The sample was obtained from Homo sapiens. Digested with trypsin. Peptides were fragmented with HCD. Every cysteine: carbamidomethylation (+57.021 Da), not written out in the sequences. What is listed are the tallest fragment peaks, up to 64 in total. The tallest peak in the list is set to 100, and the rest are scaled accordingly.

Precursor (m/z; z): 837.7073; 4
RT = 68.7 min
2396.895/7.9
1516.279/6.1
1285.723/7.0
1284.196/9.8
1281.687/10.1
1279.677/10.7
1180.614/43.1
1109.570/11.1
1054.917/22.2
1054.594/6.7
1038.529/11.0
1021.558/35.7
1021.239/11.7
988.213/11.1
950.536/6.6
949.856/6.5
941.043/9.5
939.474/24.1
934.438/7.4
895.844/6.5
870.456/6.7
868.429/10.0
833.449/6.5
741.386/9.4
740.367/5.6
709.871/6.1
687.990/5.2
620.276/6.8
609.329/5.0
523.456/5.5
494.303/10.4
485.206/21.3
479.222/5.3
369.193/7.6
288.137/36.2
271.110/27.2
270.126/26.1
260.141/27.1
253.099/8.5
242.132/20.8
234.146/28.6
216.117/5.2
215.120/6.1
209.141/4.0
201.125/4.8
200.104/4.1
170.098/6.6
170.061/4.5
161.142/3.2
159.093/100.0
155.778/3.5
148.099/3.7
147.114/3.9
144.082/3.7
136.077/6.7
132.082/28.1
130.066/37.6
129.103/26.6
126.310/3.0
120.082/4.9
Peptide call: WTVDYLSQVGGKKEVKIHVAAVAQMDFISK
Assignment confidence: 0.90
Modified residues: none; Share of listed intensity explained: 53%; Protein's organism: Homo sapiens; Observed mass: 3346.800 Da
Assigned peaks: F immonium at 120.08 | y1-H2O at 129.10 | Y immonium at 136.08 | y1 at 147.11 | W immonium at 159.09 | internal AQ at 200.10 | internal TV at 201.13 | y2 at 234.15 | a2 at 260.14 | b2-H2O at 270.13 | b2 at 288.14 | b3-H2O at 369.19 | y4 at 494.30 | y5 at 609.33 | y6 at 740.37 | parent-NH3^4 at 833.45 | y7 at 868.43 | y8 at 939.47 | y9 at 1038.53 | y29^3 at 1054.59 | y10 at 1109.57 | y11 at 1180.61 | y12 at 1279.68 | y24^2 at 1285.72